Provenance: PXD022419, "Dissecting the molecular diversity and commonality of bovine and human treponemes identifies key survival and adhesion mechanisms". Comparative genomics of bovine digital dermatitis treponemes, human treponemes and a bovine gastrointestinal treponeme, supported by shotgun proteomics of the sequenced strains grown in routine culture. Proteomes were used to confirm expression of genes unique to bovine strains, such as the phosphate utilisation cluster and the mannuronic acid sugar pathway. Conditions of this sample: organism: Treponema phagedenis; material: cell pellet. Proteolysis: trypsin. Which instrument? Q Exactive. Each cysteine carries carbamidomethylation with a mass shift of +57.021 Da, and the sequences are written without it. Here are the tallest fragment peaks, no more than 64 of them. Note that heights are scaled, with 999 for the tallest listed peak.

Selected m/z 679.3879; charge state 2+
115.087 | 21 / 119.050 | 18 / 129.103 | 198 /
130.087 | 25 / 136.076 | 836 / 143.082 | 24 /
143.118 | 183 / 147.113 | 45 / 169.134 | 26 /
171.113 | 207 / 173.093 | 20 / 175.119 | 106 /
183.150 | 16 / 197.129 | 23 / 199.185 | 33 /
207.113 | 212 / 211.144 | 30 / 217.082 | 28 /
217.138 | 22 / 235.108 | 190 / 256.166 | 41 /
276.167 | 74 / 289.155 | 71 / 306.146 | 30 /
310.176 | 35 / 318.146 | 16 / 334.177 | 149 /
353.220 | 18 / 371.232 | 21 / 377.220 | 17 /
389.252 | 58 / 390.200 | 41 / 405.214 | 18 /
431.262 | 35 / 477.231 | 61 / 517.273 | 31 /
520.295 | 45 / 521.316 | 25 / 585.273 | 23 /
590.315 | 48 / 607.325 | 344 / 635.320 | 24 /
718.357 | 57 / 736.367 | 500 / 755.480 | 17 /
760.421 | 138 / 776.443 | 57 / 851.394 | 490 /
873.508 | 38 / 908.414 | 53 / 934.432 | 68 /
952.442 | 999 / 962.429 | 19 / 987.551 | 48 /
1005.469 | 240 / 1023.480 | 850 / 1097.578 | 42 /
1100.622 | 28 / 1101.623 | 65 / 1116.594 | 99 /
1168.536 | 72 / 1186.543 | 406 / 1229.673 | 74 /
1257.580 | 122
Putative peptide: KLENIGLLSGGEK
Posterior probability: 90%
Also possible: none
Modified residues: none
Chemical formula: C59H104N16O20
Calculated mass: 1356.7613 Da
Intensity explained: 11%
Measured neutral mass: 1356.761 Da
Residues the ladder does not order: G6-L7, G10-E12
Assignments:
129.103,y1-H2O
130.087,y1-NH3
147.113,y1
353.220,b3-H2O
371.232,b3
390.200,y4
477.231,y5
590.315,y6
760.421,y8
873.508,y9
987.551,y10
1116.594,y11
1229.673,y12